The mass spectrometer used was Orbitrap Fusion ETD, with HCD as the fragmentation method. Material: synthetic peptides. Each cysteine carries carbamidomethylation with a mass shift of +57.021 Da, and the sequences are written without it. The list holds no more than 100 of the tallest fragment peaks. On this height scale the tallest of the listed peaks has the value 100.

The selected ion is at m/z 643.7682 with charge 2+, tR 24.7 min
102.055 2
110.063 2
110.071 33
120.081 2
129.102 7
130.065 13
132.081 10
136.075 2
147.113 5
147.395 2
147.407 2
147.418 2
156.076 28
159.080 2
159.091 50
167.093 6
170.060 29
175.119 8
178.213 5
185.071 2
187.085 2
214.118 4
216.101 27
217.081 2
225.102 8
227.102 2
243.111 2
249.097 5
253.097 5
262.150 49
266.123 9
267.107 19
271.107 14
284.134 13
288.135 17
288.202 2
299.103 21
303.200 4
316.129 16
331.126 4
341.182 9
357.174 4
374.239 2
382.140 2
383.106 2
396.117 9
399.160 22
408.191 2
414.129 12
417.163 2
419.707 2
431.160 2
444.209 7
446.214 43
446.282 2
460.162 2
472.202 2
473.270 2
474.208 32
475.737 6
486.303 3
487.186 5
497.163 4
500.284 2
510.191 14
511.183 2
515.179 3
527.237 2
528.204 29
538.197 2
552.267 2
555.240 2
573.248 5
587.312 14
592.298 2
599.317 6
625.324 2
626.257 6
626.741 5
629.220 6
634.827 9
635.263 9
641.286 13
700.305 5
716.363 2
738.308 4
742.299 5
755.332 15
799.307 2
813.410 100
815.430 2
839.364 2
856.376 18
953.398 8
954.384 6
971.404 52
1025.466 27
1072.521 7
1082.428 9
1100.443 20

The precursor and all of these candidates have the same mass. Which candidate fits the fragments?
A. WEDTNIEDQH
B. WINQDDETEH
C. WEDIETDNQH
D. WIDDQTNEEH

A. The b and y ions that match come to 11 for A, 2 for B, 7 for C and 3 for D.

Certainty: near certain
Ion assignments: E immonium = 102.055, H immonium = 110.071, y1 = 156.076, W immonium = 159.091, int TN = 216.101, int DT = 217.081, y2-H2O = 266.123, y2-NH3 = 267.107, y2 = 284.134, a2 = 288.135, b2 = 316.129, int DTN = 331.126, int NIE = 357.174, y3-NH3 = 382.140, y3 = 399.160, b3 = 431.160, int DTNI = 444.209, int EDTN = 460.162, int NIED = 472.202, y4-H2O = 510.191, y4-NH3 = 511.183, y4 = 528.204, b5-NH3 = 629.220, precursor-NH3++ = 635.263, y5 = 641.286, y6-NH3 = 738.308, b6-NH3 = 742.299, y6 = 755.332, y7-NH3 = 839.364, y7 = 856.376, y8-H2O = 953.398, y8-NH3 = 954.384, y8 = 971.404, y9-H2O = 1082.428, y9 = 1100.443